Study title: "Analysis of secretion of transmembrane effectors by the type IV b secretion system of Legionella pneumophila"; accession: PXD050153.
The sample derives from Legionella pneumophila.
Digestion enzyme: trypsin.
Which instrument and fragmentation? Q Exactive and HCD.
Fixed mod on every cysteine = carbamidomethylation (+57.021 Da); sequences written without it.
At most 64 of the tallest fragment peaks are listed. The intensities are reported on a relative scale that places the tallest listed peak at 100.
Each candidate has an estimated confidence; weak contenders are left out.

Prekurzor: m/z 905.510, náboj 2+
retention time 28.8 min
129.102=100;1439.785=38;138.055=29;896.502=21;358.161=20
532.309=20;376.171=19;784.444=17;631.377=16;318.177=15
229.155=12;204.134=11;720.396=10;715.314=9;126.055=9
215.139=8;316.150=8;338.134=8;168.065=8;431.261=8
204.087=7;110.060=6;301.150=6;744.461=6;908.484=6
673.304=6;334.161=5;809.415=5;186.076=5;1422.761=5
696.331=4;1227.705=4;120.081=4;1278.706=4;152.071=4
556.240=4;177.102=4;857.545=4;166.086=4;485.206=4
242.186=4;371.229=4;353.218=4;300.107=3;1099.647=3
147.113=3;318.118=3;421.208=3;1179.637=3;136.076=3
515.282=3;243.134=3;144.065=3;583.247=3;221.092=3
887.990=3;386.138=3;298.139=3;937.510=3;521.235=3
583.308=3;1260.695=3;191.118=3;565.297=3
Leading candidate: ELKPDQNQLIVTLNGK - very strong
PTMs: none | Formula: C79H136N22O26 | Cleavages seen: 12 of 15 | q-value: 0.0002 | Protein match: Membrane protein insertase YidC (yidC, Q5ZR81) | Taxon: Legionella pneumophila | Observed mass: 1809.005 Da
Peak annotations:
147.113 → y1
204.134 → y2
318.177 → y3
431.261 → y4
532.309 → y5
631.377 → y6
744.461 → y7
857.545 → y8
1099.647 → y10
1227.705 → y11
1439.785 → y13
720.396 → y13 2+
784.444 → y14 2+
243.134 → b2
371.229 → b3
583.308 → b5
1179.637 → b10
1278.706 → b11
129.102 → y1-H2O
301.150 → y3-NH3
515.282 → y5-NH3
1422.761 → y13-NH3
353.218 → b3-H2O
565.297 → b5-H2O
1260.695 → b11-H2O
215.139 → a2
896.502 → prec-H2O 2+
242.186 → LK internal
583.247 → PDQNQ internal
696.331 → PDQNQL internal